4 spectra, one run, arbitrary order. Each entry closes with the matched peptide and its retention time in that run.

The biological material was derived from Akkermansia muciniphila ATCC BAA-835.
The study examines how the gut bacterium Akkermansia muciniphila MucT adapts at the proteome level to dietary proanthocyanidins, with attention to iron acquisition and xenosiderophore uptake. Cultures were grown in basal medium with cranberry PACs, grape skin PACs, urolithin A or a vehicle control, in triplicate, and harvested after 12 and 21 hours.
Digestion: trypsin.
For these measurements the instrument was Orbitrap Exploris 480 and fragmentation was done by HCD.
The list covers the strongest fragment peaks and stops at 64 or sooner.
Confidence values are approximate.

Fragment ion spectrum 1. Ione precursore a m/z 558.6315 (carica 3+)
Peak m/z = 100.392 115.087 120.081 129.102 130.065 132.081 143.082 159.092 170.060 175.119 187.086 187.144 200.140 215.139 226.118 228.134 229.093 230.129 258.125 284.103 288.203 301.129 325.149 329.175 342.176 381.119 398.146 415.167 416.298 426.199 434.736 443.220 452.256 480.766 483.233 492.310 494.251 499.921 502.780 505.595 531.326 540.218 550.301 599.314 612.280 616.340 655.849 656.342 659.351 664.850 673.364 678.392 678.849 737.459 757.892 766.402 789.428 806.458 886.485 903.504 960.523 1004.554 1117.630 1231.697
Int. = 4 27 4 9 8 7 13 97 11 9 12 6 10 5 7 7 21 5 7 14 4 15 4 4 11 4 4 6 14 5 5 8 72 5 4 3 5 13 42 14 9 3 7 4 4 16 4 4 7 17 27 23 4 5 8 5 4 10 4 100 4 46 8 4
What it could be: {"AAWNNITPQFDKLR": "99%"}
Peak assignments: 115.087 a2, 120.081 Imm-F, 143.082 b2, 159.092 Imm-W, 175.119 y1, 187.144 int. IT-CO, 200.140 y3-NH3++, 215.139 int. IT, 226.118 int. PQ, 228.134 int. NI, 229.093 int. NN, 230.129 int. AW-CO, 258.125 int. AW, 288.203 y2, 301.129 int. WN, 342.176 int. NNI, 416.298 y3, 452.256 y7++, 502.780 y8++, 531.326 y4, 540.218 b5-NH3, 616.340 y10++, 664.850 y11-NH3++, 673.364 y11++, 678.392 y5, 757.892 y12-NH3++, 766.402 y12++, 789.428 y6-NH3, 806.458 y6, 886.485 y7-NH3, 903.504 y7, 1004.554 y8, 1117.630 y9
RT: 30.9 min

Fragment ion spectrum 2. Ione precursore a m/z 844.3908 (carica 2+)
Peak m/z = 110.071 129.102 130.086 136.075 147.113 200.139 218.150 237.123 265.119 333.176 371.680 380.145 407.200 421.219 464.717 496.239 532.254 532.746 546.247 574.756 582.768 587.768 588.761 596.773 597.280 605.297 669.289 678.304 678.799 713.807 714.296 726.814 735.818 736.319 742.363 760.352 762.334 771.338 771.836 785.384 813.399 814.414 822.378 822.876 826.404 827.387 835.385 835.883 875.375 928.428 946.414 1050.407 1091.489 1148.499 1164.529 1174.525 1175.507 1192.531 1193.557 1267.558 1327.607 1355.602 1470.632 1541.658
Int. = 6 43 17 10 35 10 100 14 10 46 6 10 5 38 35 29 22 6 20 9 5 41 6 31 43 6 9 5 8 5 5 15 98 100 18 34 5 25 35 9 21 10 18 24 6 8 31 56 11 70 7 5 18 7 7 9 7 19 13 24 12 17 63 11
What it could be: {"TYRPSHADYTYDAK": "99%"}
Peak assignments: 110.071 Imm-H, 129.102 y1-H2O, 130.086 y1-NH3, 136.075 Imm-Y, 147.113 y1, 200.139 y2-H2O, 218.150 y2, 237.123 a2, 265.119 b2, 333.176 y3, 380.145 int. DYT, 407.200 b7++, 421.219 b3, 464.717 b8++, 496.239 y4, 546.247 b9++, 587.768 b10-H2O++, 596.773 b10++, 597.280 b10++ M+1, 605.297 b5, 678.304 b11++, 726.814 b12-H2O++, 735.818 b12++, 736.319 b12++ M+1, 742.363 b6, 760.352 y6, 762.334 b13-H2O++, 771.338 b13++, 771.836 b13++ M+1, 813.399 b7, 835.385 p-H2O++, 835.883 p-H2O++ M+1, 875.375 y7, 928.428 b8, 946.414 y8, 1091.489 b9, 1174.525 b10-H2O, 1175.507 b10-NH3, 1192.531 b10, 1267.558 y11, 1327.607 a11, 1355.602 b11, 1470.632 b12, 1541.658 b13
RT: 11.7 min

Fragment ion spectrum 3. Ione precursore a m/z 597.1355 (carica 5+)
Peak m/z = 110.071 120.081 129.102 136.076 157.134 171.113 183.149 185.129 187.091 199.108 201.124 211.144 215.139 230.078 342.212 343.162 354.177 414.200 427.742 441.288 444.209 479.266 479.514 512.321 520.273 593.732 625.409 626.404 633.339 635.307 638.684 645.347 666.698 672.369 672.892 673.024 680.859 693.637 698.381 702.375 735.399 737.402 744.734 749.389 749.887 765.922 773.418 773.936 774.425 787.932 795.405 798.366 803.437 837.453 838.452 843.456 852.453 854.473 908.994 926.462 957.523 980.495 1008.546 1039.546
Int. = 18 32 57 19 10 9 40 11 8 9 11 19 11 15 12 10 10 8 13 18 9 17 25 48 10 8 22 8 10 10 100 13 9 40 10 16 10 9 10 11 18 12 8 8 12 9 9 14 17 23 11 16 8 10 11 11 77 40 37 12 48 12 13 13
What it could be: {"NKVVAINDLTPIETIAHLLKYDSTQGK": "99%"}
Peak assignments: 110.071 Imm-H, 129.102 y1-H2O, 136.076 Imm-Y, 157.134 int. AI-CO, 171.113 int. VA, 183.149 int. PI-CO, 185.129 int. AI, 199.108 int. TP, 211.144 int. PI, 215.139 int. LT, 230.078 int. ND, 342.212 b3, 343.162 int. IND, 414.200 int. AIND, 427.742 b8++, 441.288 b4, 444.209 int. NDLT, 512.321 b5, 520.273 y5, 593.732 p-NH3^5, 625.409 b6, 635.307 y6, 638.684 y17+++, 645.347 y11++, 672.369 y18+++, 680.859 y12++, 737.402 y13++, 787.932 y14++, 798.366 y7, 837.453 b8-NH3, 838.452 b8-NH3 M+1, 843.456 y15-H2O++, 852.453 y15++, 854.473 b8, 908.994 y16++, 926.462 y8, 957.523 y17++, 1039.546 y9
RT: 46.8 min

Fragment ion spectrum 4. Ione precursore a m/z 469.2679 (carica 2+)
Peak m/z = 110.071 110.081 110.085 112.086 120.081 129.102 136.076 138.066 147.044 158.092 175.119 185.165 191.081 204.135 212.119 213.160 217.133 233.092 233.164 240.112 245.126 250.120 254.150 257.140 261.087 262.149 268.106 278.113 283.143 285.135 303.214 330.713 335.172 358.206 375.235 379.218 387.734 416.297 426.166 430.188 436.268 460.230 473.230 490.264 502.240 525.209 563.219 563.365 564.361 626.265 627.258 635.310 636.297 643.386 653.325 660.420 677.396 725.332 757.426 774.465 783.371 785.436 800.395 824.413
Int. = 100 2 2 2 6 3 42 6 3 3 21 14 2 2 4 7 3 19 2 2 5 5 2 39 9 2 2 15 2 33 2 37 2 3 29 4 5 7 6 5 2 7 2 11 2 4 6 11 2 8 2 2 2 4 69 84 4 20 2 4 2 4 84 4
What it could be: {"YNPFLKR": "99%"}
Peak assignments: 112.086 Imm-R-NH3, 120.081 Imm-F, 136.076 Imm-Y, 158.092 y1-NH3, 175.119 y1, 250.120 a2, 261.087 b2-NH3, 278.113 b2, 303.214 y2, 330.713 y5++, 379.218 y6-NH3++, 387.734 y6++, 416.297 y3, 563.365 y4, 643.386 y5-NH3, 660.420 y5, 774.465 y6
Probable co-eluting peptide: HFYDLSR, charge 2, m/z 469.23; its peaks: 262.149 y2, 285.135 b2, 375.235 y3, 490.264 y4, 653.325 y5, 800.395 y6
RT: 19.0 min